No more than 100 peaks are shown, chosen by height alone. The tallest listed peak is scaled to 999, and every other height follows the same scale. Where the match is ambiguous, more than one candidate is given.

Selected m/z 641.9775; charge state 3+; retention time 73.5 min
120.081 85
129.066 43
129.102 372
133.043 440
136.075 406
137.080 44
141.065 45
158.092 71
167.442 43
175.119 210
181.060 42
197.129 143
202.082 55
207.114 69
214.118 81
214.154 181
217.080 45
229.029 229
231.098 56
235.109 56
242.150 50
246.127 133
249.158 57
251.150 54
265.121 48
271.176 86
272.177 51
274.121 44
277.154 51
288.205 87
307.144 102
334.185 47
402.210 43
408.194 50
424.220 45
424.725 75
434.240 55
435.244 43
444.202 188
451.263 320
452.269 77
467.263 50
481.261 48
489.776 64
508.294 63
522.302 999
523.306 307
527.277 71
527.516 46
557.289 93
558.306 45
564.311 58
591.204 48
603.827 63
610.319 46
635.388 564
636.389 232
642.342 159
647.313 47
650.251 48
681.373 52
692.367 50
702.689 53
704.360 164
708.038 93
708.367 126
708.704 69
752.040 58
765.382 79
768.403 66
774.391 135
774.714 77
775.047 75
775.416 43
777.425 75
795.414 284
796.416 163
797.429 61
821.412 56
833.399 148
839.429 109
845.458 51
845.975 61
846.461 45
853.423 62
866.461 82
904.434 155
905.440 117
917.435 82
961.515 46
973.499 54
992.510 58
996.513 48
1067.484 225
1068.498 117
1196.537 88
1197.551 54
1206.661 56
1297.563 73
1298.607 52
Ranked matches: {"QLVNATTEYAEFLHC(+57.02)K": "high"}
Modifications: carbamidomethylation on C15; Monoisotopic mass: 1922.9196 Da; Explained intensity: 29%; Bonds covered: 10 of 15; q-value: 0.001; Protein: Dynamin-1 (DNM1, Q05193); Protein's organism: Homo sapiens; Cleavage: one end was not made by the enzyme; Order not shown by the fragments: Q1-L2, V3-T6, C15-K16
Peak annotations: 133.043 [imm. C(cam)] | 136.075 [imm. Y] | 129.102 [y1-H2O] | 1067.484 [y8] | 444.202 [y3] | 214.154 [a2] | 704.360 [y5] | 904.434 [y7] | 833.399 [y6] | 905.440 [y7 M+1] | 839.429 [b8-H2O] | 307.144 [y2] | 557.289 [y4] | 1196.537 [y9] | 120.081 [imm. F] | 1297.563 [y10] | 508.294 [b5-H2O] | 408.194 [y6-H2O++] | 242.150 [b2] | 610.319 [b6-NH3] | 137.080 [imm. Y M+1]

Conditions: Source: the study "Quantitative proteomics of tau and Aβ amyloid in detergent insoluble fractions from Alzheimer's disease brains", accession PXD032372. This one is from Homo sapiens. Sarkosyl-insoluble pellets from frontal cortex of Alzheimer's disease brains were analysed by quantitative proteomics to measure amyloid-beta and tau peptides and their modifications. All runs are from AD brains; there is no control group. Experimental condition: material: frontal cortex; clinical group: Alzheimer's disease. Enzyme: trypsin. Recorded with HCD fragmentation (instrument: Orbitrap Eclipse).